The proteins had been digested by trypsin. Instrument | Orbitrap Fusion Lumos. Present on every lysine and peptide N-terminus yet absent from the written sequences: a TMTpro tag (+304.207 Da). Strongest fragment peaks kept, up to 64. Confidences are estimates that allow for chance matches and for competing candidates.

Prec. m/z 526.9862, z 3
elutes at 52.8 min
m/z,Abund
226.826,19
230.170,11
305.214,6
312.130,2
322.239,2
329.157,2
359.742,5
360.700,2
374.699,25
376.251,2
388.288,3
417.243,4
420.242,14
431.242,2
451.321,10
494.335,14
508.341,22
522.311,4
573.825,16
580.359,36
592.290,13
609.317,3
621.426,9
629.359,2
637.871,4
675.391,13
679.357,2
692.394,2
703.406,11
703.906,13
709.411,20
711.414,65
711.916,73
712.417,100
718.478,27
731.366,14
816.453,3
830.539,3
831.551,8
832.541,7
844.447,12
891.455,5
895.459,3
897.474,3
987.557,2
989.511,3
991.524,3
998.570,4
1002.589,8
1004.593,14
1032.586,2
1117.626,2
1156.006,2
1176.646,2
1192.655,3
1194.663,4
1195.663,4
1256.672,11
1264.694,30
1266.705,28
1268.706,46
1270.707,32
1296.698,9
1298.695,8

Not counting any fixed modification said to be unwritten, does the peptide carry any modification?
No, nothing to report.

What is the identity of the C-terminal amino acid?
K = lysine.

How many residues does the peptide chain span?
The peptide has 9 residues.

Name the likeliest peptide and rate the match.
DGDRLPIGK
Chance of being right: 99%

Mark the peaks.
cleaved tag 305.214
int. GDR 329.157
y4++ 359.742
b4++ 374.699
b1 420.242
b5++ 431.242
y1 451.321
y6++ 494.335
y2 508.341
y8++ 580.359
b3 592.290
y3 621.426
y4 718.478
b4-NH3 731.366
b5-NH3 844.447

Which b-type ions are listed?
b1, b3, b4 and b5.

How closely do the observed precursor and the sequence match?
The calculated m/z equals 526.9868; accordingly, the error equals -1.2 ppm.